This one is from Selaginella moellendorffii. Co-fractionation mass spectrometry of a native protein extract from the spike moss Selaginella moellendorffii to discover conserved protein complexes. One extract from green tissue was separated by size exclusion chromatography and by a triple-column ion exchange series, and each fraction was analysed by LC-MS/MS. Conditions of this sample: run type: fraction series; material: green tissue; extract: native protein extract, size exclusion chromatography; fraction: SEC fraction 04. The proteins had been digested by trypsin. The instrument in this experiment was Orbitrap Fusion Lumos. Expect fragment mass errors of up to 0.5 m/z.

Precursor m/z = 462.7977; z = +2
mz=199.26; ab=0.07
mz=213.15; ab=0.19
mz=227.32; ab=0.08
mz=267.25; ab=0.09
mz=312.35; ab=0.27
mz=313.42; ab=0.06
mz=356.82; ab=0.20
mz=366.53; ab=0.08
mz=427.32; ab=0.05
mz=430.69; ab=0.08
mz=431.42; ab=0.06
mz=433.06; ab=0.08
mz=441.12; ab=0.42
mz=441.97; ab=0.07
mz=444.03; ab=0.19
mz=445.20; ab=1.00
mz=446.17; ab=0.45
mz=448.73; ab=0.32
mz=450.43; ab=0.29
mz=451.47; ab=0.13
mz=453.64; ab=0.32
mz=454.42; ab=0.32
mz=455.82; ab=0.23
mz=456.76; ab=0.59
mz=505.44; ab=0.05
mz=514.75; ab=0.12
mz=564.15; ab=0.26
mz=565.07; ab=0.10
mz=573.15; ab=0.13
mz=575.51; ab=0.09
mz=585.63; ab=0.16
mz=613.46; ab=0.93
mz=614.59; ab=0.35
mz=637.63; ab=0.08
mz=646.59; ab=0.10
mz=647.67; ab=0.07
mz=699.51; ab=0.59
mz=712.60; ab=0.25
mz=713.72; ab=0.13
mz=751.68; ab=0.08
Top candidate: VLVPVEIR
Assignment confidence: probable, 85%
Could also be: other (unlikely, 15%)
Formula: C43H77N11O11
Precursor error: +0.5 ppm
Observed mass: 923.581 Da
Assignments: {"213.15": "b(2)", "312.35": "b(3)", "356.82": "y(6)++", "453.64": "prec-H2O++", "613.46": "y(5)", "614.59": "y(5) isotope", "637.63": "b(6)", "712.60": "y(6)", "713.72": "y(6) isotope"}